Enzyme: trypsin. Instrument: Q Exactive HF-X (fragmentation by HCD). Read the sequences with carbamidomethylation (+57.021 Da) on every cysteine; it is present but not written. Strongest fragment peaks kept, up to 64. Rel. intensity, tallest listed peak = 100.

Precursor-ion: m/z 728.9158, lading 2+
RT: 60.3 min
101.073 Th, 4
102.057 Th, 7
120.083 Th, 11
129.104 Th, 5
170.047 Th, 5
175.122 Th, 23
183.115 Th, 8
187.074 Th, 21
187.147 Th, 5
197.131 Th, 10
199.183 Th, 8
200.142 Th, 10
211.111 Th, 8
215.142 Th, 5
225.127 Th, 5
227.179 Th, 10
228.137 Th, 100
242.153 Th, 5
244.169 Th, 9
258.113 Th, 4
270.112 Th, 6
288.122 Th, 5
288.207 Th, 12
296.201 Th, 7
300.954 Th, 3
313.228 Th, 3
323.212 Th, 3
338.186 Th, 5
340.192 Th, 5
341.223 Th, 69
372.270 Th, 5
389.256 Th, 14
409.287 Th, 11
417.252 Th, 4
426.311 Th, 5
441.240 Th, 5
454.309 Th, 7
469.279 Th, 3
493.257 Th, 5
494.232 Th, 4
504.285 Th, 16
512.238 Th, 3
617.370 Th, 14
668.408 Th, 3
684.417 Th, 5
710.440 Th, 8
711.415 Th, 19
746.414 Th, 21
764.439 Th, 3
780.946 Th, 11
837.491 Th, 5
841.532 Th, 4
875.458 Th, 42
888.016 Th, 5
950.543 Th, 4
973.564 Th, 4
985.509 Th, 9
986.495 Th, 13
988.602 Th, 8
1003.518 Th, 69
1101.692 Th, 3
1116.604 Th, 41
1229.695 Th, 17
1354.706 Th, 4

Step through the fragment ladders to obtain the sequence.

The precursor sits at m/z 728.9158 with charge 2+, so the neutral mass is 1455.817 Da.

The y ions, taken from the C-terminus, build up from water plus a proton (19.018):
y1 175.122: +156.104 = R
y2 288.207: +113.085 = L/I
y3 417.252: +129.045 = E
y4 504.285: +87.033 = S
y5 617.370: +113.085 = L/I
y6 746.414: +129.044 = E
y7 875.458: +129.044 = E
y8 1003.518: +128.060 = Q
y9 1116.604: +113.086 = L/I
y10 1229.695: +113.091 = L/I
Last y ion to whole peptide (MH+): 227.13 = possibly A + R, or L/I + N, or Q + V

b series, N-terminal end first, starting from the mass of a proton (1.007):
b2 228.137: +227.130 = possibly A + R, or L/I + N, or Q + V
b3 341.223: +113.086 = L/I
b4 454.309: +113.086 = L/I
b6 711.415: +257.106 = possibly A + W, or E + Q

Sequence with mass gaps: [gap 227.130]LLQEELSELR. I and L are not distinguished.

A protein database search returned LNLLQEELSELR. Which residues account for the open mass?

227.130: LN, 227.127 by calculation
Peptide mass: 1455.793 Da (calculated).

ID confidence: 0.99
Interpreted peaks: imm(Q) 101.07, imm(E) 102.06, y1+ 175.12, internal-LL-CO 199.18, a2+ 200.14, b2-NH3+ 211.11, internal-LL 227.18, b2+ 228.14, internal-LQ 242.15, internal-QE 258.11, y2+ 288.21, a3+ 313.23, b3-H2O+ 323.21, b3+ 341.22, y3+ 417.25, a4+ 426.31, b4+ 454.31, y8-H2O++ 493.26, y4+ 504.29, y5+ 617.37, b6+ 711.42, y6+ 746.41, y7+ 875.46, y8-H2O+ 985.51, y8-NH3+ 986.50, y8+ 1003.52, y9+ 1116.60, y10+ 1229.70